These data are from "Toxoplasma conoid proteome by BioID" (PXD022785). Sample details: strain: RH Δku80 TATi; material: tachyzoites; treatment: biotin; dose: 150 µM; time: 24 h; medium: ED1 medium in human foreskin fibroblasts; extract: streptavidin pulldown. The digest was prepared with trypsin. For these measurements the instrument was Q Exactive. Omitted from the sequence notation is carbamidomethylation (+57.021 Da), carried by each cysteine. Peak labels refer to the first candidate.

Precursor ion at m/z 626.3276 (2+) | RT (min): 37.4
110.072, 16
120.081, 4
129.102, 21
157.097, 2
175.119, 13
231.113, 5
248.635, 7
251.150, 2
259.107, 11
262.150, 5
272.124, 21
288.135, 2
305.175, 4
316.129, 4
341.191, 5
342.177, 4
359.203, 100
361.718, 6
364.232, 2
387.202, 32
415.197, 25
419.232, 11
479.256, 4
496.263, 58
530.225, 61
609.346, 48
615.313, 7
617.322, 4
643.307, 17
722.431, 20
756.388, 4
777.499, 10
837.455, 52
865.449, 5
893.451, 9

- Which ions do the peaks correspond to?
  - y1+ +R, 175.119
- y2+ +S, 262.150
- y3+ +P, 359.203
- y4+ +H, 496.263
- y5+ +L, 609.346
- y5++, 305.175
- y6+ +I, 722.431
- y6++, 361.718
- y7+ +D, 837.455
- y7++, 419.232
- b2+ +[Gln->pyro-Glu]-QF, 259.107
- b3+ +G, 316.129
- b4+ +V, 415.197
- b5+ +D, 530.225
- b6+ +I, 643.307
- b7+ +L, 756.388
- b8+ +H, 893.451
- y3-H2O+, 341.191
- y3-NH3+, 342.177
- a2+, 231.113
- a3+, 288.135
- a4+, 387.202
- a6+, 615.313
- precursor-H2O++, 617.322
- GV-CO internal, 129.102
- GV internal, 157.097
- LH internal, 251.150
- GVD internal, 272.124
- ILH internal, 364.232
- H immonium, 110.072
- F immonium, 120.081

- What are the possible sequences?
  [Gln->pyro-Glu]-QFGVDILHPSR
ID confidence: very high, 99%
Runners-up: none close

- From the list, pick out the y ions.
  y1, y2, y3, y4, y5, y6 and y7.

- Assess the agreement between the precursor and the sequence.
  Calculated m/z 626.3277 implies an error of -0.1 ppm.

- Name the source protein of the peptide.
  40S ribosomal protein S24 (TGVEG_215460, A0A125YKH1), residues 156 to 166 (shared; other genes: 1).